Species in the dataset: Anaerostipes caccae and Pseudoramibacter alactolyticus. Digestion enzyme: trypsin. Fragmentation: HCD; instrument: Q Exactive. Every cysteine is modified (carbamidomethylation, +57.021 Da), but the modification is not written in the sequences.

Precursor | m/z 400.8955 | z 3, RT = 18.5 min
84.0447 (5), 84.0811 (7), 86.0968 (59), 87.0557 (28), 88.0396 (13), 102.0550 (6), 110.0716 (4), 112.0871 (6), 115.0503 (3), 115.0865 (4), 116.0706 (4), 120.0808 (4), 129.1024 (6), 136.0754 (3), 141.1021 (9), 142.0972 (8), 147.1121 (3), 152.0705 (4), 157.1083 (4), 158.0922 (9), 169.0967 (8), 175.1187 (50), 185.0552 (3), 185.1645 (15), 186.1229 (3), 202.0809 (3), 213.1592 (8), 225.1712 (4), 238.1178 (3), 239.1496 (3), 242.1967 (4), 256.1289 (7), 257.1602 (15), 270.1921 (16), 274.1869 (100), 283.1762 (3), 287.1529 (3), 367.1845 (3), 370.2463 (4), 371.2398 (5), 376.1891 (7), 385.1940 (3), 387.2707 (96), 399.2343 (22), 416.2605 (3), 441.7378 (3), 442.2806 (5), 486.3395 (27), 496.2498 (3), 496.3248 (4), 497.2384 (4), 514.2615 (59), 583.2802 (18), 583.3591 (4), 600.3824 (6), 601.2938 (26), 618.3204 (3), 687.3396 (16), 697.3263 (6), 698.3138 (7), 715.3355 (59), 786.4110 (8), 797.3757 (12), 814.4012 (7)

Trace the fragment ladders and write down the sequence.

Taking the precursor at m/z 400.8955 with its charge of 3+, we get a neutral mass of 1199.665 Da.

The y series is read from the C-terminus and starts from water plus a proton (19.018):
y1 175.1187: +156.1009 = R
y2 274.1869: +99.0682 = V
y3 387.2707: +113.0838 = L/I
y4 486.3395: +99.0688 = V
y5 600.3824: +114.0429 = N
MH+ minus the last y ion: 600.29 = a gap, not read here

Beginning at a proton (1.007), read the b ions from the N-terminus:
b2 270.1921: +269.1848 = possibly L/I + R
b3 399.2343: +129.0422 = E
b4 514.2615: +115.0272 = D
b5 601.2938: +87.0323 = S
b6 715.3355: +114.0417 = N
b7 814.4012: +99.0657 = V
The last b ion falls 368.26 short of MH+ minus water, which corresponds to a gap, not read here

The steps fix {269.1848}EDSNVLVR, where a mass stands for residues that they leave open. L = Leu or Ile.

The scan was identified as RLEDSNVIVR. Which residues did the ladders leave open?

RL accounts for the 269.1848 gap (calc. 269.185).
Peptide mass: 1199.662 Da (calculated).

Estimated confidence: 99%
Identified fragments: E-H2O immonium (84.0447), L/I immonium (86.0968), N immonium (87.0557), D immonium (88.0396), E immonium (102.0550), R-NH3 immonium (112.0871), y1-H2O (157.1083), y1-NH3 (158.0922), y1 (175.1187), internal-VI-CO (185.1645), internal-SN (202.0809), internal-VI (213.1592), a2 (242.1967), y2-NH3 (257.1602), b2 (270.1921), y2 (274.1869), y3-NH3 (370.2463), a3 (371.2398), y3 (387.2707), b3 (399.2343), y4 (486.3395), b4-H2O (496.2498), b4-NH3 (497.2384), b4 (514.2615), b5-H2O (583.2802), y5-NH3 (583.3591), y5 (600.3824), b5 (601.2938), a6 (687.3396), b6-H2O (697.3263), b6-NH3 (698.3138), b6 (715.3355), a7 (786.4110), b7-NH3 (797.3757), b7 (814.4012)